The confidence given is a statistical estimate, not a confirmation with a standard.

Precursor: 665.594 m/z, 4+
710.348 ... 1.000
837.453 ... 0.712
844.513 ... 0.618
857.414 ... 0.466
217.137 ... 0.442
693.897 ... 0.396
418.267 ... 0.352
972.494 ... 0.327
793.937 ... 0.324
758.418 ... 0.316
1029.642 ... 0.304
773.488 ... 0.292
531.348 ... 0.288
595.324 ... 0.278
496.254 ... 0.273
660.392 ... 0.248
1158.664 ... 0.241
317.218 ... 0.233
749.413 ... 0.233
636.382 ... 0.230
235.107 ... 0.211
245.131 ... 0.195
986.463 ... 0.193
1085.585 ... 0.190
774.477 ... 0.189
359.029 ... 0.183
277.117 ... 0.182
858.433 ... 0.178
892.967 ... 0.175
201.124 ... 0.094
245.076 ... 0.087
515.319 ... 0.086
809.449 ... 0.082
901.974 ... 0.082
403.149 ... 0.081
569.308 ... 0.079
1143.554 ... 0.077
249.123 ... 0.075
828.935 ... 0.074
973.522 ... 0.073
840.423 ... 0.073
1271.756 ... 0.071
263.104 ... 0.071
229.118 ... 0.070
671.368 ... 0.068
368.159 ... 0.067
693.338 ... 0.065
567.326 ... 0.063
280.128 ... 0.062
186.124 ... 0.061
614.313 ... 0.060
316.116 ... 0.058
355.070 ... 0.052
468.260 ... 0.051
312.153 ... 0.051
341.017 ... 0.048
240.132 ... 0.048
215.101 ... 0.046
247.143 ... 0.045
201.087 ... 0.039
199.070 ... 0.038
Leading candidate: KFGYVDFESAEDLEK(+57.02)ALELTGLK (0.90)
Molecular formula: C121H187N27O40; Intensity explained: 74%; Backbone bonds with an ion: 16 of 22; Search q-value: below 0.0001; Source protein: Nucleolin (NCL, P19338); Residues: 348-370; Taxon: Homo sapiens; Stretches of unproven order: K1-Y4, A16-L17, G21-K23
Peak assignments: 201.087 AE internal, 201.124 y4-NH3++, 215.101 VD internal, 229.118 DL internal, 235.107 DF-CO internal, 245.076 ED internal, 249.123 FE-CO internal, 263.104 DF internal, 277.117 FE internal, 316.116 AED internal, 317.218 y3, 368.159 FGY internal, 403.149 SAED internal, 418.267 y4, 468.260 a4, 496.254 b4, 515.319 y9++, 531.348 y5, 567.326 a5, 595.324 b5, 636.382 y11++, 660.392 y6, 693.897 y12++, 710.348 b6, 749.413 y13-H2O++, 758.418 y13++, 793.937 y14++, 828.935 y15-NH3++, 837.453 y15++, 844.513 y8, 857.414 b7, 892.967 y16-H2O++, 901.974 y16++, 986.463 b8, 1029.642 y9, 1158.664 y10, 1271.756 y11

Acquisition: The sample derives from Homo sapiens. The sample: strain: HEK293T; material: cells; treatment: paclitaxel (mitotic arrest); time: mitosis; medium: DMEM with 10% fetal bovine serum; extract: anti-FLAG immunoprecipitation, in-gel digest. The proteins had been digested by trypsin. Peptides were fragmented with HCD and the spectra were recorded on Q Exactive HF.